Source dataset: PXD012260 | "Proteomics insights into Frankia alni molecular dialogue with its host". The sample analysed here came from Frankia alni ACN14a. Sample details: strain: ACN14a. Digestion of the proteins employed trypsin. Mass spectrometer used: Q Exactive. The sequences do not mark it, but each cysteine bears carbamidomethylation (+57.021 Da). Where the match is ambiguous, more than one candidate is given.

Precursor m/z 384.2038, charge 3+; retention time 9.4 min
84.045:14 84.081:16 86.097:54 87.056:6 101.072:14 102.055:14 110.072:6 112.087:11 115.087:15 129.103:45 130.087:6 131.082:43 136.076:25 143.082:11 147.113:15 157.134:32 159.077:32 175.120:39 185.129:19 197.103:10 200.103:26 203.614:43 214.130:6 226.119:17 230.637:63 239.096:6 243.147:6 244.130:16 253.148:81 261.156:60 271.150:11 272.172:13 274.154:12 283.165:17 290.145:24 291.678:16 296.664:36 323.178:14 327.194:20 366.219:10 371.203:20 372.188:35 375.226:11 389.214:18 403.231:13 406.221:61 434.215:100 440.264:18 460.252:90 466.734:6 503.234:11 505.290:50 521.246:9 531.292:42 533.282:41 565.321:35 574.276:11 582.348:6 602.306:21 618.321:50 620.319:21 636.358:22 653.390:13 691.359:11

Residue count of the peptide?
Number of residues: 11.

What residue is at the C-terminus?
Residue: lysine (K).

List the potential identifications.
GRGYVSAAQNK (confidence 99%)

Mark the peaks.
434.215,b4
460.252,y4
406.221,a4
261.156,y2
505.290,a5
618.321,y6
129.103,y1-H2O
131.082,y2^2
531.292,y5
533.282,b5
372.188,y3-NH3
136.076,imm(Y)
620.319,b6
602.306,b6-H2O
371.203,y3-H2O
389.214,y3
244.130,y2-NH3
84.081,imm(K-NH3)
147.113,y1
84.045,imm(Q-NH3)
101.072,imm(Q)
271.150,b3
112.087,imm(R-NH3)
691.359,b7
197.103,b2-NH3
214.130,b2
243.147,y2-H2O
130.087,y1-NH3
87.056,imm(N)

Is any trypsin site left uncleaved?
1 left uncut: after R2.

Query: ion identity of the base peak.
The peak at m/z 434.215 is assigned to b4, which represents the first 4 residues (GRGY), charge 1+.

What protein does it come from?
DNA-directed RNA polymerase subunit alpha (rpoA, Q0RRP3), residues 143 to 153.

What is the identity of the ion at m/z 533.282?
The ion observed at m/z 533.282 is b5. It represents the first 5 residues (GRGYV), charge 1+.